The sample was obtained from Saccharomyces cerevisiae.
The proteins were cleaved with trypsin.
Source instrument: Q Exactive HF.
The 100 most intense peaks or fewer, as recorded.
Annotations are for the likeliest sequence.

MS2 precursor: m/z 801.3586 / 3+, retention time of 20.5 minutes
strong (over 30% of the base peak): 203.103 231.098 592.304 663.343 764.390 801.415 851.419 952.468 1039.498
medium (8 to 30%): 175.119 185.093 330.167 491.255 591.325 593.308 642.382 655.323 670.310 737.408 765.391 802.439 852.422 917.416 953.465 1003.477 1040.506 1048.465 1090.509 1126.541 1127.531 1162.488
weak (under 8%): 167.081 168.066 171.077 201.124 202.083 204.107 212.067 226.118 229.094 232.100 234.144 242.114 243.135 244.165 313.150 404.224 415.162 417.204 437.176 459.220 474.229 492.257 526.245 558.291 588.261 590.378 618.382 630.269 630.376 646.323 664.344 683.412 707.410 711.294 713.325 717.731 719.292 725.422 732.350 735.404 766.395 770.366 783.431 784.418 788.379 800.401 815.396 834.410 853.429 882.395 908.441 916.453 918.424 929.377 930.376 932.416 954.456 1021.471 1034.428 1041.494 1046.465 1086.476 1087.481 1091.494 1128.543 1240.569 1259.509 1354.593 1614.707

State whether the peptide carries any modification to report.
No, none to report.

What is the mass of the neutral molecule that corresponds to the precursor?
The calculation (m/z − 1.00728) × 3 returns 2401.054 Da.

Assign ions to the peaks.
231.10,b2
851.42,y8
203.10,a2
663.34,y6
1039.50,y10
592.30,y5
952.47,y9
764.39,y7
491.26,y4
852.42,y8 M+1
1040.51,y10 M+1
953.47,y9 M+1
175.12,y1
1126.54,y11
765.39,y7 M+1
330.17,b3
917.42,b8
1048.47,b9
1162.49,b10
593.31,y5 M+1
229.09,int(NN)
1240.57,y12
664.34,y6 M+1
853.43,y8 M+2
766.40,y7 M+2
404.22,y3
788.38,b7
918.42,b8 M+1
492.26,y4 M+1
202.08,int(SN)
417.20,b4
1021.47,y10-18
630.27,b11-17^2
1259.51,b11-17
1354.59,y13
459.22,b8^2
1614.71,y15
646.32,y6-17
474.23,y4-17
770.37,b7-18
834.41,y8-17
204.11,a2 M+1
1086.48,y20^2
232.10,b2 M+1

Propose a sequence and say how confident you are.
TEVSNKEEMNNSSTSTATSQTR, confident, 99%